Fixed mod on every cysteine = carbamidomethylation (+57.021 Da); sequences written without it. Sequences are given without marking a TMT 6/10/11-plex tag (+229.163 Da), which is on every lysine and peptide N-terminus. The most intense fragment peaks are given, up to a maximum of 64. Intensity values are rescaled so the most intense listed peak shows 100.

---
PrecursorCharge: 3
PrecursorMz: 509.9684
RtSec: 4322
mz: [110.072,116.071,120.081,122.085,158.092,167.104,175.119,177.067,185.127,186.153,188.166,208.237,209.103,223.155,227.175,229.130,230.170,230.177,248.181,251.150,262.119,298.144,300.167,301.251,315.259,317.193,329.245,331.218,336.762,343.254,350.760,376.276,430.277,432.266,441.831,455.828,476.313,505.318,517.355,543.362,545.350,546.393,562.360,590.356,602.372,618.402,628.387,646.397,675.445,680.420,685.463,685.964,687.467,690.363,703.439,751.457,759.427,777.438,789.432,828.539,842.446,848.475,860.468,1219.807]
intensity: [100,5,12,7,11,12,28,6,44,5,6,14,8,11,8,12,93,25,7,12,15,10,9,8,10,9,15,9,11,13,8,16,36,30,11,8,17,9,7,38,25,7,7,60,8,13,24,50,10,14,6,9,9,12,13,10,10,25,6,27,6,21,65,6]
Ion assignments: 175.119 is y1+ +R | 317.193 is y3+ +AA | 430.277 is y4+ +L | 543.362 is y5+ +L | 680.420 is y6+ +H | 751.457 is y7+ +A | 331.218 is b1+ +T | 432.266 is b2+ +T | 545.350 is b3+ +I | 646.397 is b4+ +T | 777.438 is b5+ +M | 848.475 is b6+ +A | 158.092 is y1-NH3+ | 229.130 is y2-NH3+ | 300.167 is y3-NH3+ | 628.387 is b4-H2O+ | 759.427 is b5-H2O+ | 517.355 is a3+ | 618.402 is a4+ | 185.127 is internal-LA | 209.103 is internal-AH | 223.155 is internal-HL-CO | 227.175 is internal-LL | 251.150 is internal-HL | 110.072 is immonium H | 230.170 is whole tag
Proposed sequence: TTITMAHLLAAR - 99%
Elemental formula: C64[13C]4H119N18[15N]O18S
Monoisotopic mass: 1526.8806 Da
Precursor error: +1.8 ppm
Matched intensity: 57%
Bond coverage: 10 of 11
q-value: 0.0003
Species: Homo sapiens
Precursor neutral mass: 1526.883 Da
Order taken from the database: none

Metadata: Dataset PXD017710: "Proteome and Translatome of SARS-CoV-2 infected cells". Organism: Homo sapiens. The sample: run type: fraction series; material: cells; fraction: 8. Digest: trypsin. For these measurements the instrument was Q Exactive HF and fragmentation was done by HCD.